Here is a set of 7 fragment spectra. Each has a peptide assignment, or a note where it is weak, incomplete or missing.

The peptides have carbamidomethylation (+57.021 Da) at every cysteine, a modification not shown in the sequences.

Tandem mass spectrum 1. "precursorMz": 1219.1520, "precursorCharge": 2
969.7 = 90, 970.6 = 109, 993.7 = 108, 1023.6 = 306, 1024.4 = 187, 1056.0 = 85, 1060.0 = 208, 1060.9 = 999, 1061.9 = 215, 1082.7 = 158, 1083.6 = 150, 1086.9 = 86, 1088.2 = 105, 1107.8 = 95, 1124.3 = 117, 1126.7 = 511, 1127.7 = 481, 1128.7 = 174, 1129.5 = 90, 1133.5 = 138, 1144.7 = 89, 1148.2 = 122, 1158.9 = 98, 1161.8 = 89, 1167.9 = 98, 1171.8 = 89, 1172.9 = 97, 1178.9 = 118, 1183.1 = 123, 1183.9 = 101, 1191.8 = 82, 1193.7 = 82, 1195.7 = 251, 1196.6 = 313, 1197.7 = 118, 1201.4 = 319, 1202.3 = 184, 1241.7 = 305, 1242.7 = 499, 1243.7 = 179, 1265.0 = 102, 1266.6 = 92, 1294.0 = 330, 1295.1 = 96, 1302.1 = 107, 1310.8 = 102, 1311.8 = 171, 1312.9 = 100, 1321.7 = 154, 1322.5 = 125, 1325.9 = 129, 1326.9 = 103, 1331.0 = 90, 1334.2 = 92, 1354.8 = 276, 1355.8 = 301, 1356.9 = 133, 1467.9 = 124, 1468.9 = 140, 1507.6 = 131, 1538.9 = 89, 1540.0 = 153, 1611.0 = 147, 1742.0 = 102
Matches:
1. FGLPPALMAALIDPEALAAQEAAR at M+1 (low)
2. ALATMTPAAAAAAAAAAAAAAANVVQAR (very low)
Ion assignments (top candidate): 1126.7 [y11], 1241.7 [y12], 1354.8 [y13], 1195.7 [b12], 1082.7 [b11], 1468.9 [y14 M+1], 1467.9 [y14], 1310.8 [b13], 969.7 [b10], 1538.9 [y15]

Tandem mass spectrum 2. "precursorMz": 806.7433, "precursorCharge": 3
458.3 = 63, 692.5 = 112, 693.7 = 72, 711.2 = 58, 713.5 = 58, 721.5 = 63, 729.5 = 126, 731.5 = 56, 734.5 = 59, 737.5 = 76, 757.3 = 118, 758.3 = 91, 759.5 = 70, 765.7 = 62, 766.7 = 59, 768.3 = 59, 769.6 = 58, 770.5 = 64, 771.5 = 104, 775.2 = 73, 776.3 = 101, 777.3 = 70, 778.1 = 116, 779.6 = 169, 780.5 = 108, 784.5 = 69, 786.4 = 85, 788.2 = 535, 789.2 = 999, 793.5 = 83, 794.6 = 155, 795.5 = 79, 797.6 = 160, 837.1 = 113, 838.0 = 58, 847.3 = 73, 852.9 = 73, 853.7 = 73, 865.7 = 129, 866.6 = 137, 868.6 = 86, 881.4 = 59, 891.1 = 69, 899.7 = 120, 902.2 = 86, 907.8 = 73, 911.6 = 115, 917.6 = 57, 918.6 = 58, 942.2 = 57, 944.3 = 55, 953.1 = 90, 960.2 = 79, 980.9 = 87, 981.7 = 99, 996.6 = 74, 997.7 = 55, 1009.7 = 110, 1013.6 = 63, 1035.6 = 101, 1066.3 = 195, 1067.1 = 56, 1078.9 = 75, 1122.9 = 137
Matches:
1. HGFDLPQFAIQEGLDEYGIIR (low)
Ion assignments: 1066.3 [b19(2+)], 1122.9 [b20(2+)], 865.7 [y7], 899.7 [b16(2+)], 692.5 [b12(2+)], 1009.7 [b18(2+)], 1035.6 [y9], 981.7 [y17(2+)], 980.9 [b17(2+)], 458.3 [y4], 1013.6 [b9]

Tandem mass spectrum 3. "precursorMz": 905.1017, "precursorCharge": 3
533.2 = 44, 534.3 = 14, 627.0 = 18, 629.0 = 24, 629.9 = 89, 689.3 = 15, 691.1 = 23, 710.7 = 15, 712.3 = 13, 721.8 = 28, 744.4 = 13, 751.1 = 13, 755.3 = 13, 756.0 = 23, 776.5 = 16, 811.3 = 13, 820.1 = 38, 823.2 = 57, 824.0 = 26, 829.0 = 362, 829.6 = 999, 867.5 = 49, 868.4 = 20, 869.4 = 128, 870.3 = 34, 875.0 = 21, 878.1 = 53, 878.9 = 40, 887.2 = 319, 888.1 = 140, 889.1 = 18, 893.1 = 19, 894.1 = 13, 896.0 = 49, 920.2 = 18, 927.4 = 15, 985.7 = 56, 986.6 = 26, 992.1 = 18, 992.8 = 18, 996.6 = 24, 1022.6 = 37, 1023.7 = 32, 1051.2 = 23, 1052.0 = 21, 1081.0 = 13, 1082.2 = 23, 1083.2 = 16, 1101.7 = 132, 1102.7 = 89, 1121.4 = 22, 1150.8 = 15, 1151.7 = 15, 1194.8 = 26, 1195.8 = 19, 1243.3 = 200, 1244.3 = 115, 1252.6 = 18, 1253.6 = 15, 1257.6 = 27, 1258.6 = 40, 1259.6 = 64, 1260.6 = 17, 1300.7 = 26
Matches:
1. IDPSVTMMTVEEKPDITYSDIGGSK (very high)
Modifications: none
Precursor mass error: -1.5 ppm
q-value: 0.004
Source protein: AAA+ ATPase domain-containing protein (CHLRE_14g625400v5, A8IV67)
Residues: 151-175
Protein's organism: Chlamydomonas reinhardtii
Ion assignments: 1243.3 [y23(2+)], 1101.7 [y20(2+)], 869.4 [y16(2+)], 985.7 [y18(2+)], 820.1 [y15(2+)], 1194.8 [y22(2+)], 1300.7 [y24(2+)], 1051.2 [y19(2+)], 691.1 [y13(2+)]

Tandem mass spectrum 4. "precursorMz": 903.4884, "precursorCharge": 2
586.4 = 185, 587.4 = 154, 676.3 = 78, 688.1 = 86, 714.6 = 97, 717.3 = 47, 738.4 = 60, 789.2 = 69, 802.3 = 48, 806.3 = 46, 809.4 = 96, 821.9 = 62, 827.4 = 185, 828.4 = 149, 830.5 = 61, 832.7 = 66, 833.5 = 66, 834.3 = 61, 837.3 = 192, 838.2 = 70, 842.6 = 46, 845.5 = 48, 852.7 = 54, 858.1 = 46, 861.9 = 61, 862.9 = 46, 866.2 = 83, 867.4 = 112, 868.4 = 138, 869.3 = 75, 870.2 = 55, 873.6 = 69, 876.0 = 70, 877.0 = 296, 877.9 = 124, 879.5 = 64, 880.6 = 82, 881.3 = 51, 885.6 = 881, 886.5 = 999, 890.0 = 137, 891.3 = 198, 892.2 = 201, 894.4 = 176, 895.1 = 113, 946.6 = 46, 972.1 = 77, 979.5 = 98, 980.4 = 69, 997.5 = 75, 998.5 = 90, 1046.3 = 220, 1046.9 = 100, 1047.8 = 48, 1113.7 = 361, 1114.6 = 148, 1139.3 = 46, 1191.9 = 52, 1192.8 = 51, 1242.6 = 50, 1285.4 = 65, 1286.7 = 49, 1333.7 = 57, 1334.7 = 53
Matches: not identified

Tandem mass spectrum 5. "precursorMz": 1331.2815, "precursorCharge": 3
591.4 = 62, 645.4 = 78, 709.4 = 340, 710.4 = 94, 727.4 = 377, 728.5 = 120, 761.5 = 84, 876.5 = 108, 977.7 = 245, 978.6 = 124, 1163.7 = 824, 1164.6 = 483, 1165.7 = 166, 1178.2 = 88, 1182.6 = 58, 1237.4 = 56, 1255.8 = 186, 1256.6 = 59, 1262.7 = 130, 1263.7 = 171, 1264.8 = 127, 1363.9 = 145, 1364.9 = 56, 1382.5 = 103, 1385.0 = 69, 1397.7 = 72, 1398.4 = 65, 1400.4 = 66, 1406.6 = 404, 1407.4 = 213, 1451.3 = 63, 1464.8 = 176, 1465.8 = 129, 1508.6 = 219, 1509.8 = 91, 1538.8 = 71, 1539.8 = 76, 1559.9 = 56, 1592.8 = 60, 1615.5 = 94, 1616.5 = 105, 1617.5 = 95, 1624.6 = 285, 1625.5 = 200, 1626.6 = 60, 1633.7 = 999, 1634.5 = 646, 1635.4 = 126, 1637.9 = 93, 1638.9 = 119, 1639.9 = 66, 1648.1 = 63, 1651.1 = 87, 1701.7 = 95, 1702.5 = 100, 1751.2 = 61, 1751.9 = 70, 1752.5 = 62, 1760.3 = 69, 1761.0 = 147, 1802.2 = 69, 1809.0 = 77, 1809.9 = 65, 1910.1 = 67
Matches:
1. M[Oxidation]TPQPGVPPEECGAAVAAESSTGTWTTVWTDGLTSLDR (high)
Modifications: oxidation on M1
Precursor mass error: -0.6 ppm
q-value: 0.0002
Source protein: Ribulose bisphosphate carboxylase large chain (rbcL, A0A218N8A3)
Residues: 42-79
Protein's organism: Chlamydomonas reinhardtii
Ion assignments: 1633.7 [y31(2+)], 1163.7 [y10], 1164.6 [y10 M+1], 727.4 [b7], 709.4 [b7-18], 977.7 [y9], 1508.6 [b29(2+)], 1255.8 [b25-18(2+)], 1464.8 [y13], 1363.9 [y12], 1262.7 [y11], 1465.8 [y13 M+1], 978.6 [y9 M+1], 728.5 [b7 M+1], 876.5 [y8], 1616.5 [b31(2+)], 1701.7 [b33(2+)], 1637.9 [b16], 1178.2 [y22(2+)], 761.5 [y7], 1809.0 [y16], 1539.8 [b15 M+1], 1538.8 [b15], 1760.3 [y34(2+)], 1910.1 [y17], 1398.4 [y27-18(2+)], 1809.9 [y16 M+1], 591.4 [y5], 1364.9 [y12 M+1]

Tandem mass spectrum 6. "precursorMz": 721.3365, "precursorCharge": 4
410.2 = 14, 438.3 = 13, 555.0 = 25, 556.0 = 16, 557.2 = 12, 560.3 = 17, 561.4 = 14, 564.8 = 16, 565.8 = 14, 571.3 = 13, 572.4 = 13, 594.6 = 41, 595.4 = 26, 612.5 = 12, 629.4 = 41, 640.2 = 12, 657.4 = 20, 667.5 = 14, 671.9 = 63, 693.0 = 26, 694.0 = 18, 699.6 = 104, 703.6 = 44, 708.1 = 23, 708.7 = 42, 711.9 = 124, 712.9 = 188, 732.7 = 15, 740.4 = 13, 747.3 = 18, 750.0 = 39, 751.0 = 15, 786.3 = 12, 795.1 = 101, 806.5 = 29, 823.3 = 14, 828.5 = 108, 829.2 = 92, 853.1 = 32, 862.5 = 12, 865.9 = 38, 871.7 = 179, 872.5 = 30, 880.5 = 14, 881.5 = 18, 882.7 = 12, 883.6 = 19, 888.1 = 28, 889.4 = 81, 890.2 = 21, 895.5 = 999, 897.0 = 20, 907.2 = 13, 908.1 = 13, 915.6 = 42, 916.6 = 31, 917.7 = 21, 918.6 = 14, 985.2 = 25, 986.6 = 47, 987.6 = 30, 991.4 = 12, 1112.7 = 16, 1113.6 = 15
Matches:
1. AQAETGEVKGHYLNATAGTCEEMMKR (very high)
Modifications: only the fixed ones
Precursor mass error: +0.4 ppm
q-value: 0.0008
Source protein: Ribulose bisphosphate carboxylase large chain (rbcL, P00877)
Residues: 228-253
Protein's organism: Chlamydomonas reinhardtii
Ion assignments: 895.5 [y24(3+)], 871.7 [b17(2+) or y23(3+)], 828.5 [y22(3+)], 795.1 [y21(3+)], 889.4 [y24-18(3+) or y24-17(3+)], 888.1 [y15(2+)], 555.0 [b11(2+)], 985.2 [y17(2+)]

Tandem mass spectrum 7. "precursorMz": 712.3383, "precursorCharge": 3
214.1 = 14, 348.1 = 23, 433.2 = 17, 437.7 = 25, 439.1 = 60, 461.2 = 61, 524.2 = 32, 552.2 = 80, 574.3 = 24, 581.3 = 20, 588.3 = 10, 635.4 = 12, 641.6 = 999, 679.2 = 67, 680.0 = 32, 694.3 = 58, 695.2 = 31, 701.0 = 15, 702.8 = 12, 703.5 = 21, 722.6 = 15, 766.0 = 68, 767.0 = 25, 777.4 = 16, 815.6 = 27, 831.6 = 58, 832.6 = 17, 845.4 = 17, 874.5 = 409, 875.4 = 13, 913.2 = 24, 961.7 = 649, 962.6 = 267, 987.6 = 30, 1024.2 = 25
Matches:
1. VNPYMSSPCHIELMISEK (high)
Modifications: only the fixed ones
Precursor mass error: +1.6 ppm
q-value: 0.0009
Source protein: Uncharacterized protein (CHLRE_13g568900v5, A8HS59)
Residues: 138-155
Protein's organism: Chlamydomonas reinhardtii
Ion assignments: 641.6 [y16(3+)], 961.7 [y16(2+)], 766.0 [y13(2+)], 913.2 [y15(2+)], 703.5 [y6-17]

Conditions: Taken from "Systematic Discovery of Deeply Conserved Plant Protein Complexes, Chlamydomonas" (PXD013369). Material from Chlamydomonas reinhardtii was analysed. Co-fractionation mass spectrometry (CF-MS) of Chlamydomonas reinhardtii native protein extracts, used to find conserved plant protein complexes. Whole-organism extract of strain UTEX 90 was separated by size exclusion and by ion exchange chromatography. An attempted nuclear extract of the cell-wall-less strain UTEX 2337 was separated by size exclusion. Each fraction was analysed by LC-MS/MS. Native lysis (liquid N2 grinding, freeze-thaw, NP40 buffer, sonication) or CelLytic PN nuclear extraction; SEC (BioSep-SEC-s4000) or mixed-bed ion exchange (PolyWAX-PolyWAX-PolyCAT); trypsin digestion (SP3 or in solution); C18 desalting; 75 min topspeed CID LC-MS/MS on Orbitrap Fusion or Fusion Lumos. Enzyme: trypsin. Fragment masses are of low resolution, good to about 0.5 m/z.